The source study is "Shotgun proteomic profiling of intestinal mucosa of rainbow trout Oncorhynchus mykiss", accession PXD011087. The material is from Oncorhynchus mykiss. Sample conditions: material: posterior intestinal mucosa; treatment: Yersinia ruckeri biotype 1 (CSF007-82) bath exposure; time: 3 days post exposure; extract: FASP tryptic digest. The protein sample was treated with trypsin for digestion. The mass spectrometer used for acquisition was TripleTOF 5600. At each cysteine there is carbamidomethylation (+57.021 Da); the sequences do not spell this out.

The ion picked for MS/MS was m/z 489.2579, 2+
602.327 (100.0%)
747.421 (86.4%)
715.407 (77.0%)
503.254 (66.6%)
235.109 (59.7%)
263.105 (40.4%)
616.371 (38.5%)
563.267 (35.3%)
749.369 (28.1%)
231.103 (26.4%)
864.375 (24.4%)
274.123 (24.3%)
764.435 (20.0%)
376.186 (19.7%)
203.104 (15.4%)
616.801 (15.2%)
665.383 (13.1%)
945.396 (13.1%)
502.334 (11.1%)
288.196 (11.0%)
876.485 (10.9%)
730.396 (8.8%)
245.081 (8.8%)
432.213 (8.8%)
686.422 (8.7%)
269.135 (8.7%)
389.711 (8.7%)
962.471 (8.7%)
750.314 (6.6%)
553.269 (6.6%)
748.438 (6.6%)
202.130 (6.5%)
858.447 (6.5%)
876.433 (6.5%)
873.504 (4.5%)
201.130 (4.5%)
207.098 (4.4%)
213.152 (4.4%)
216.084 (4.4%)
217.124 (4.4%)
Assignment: DFLVAQER
Match probability: 0.98
Other possibilities: none in contention
PTMs: none
Formula: C43H68N12O14
Mass error: +3.5 ppm
Order not fixed by the main ion series: D1-F2, Q6-R8
Fragment assignments: 235.109 a(2) | 263.105 b(2) | 376.186 b(3) | 432.213 y(3) | 503.254 y(4) | 602.327 y(5) | 715.407 y(6)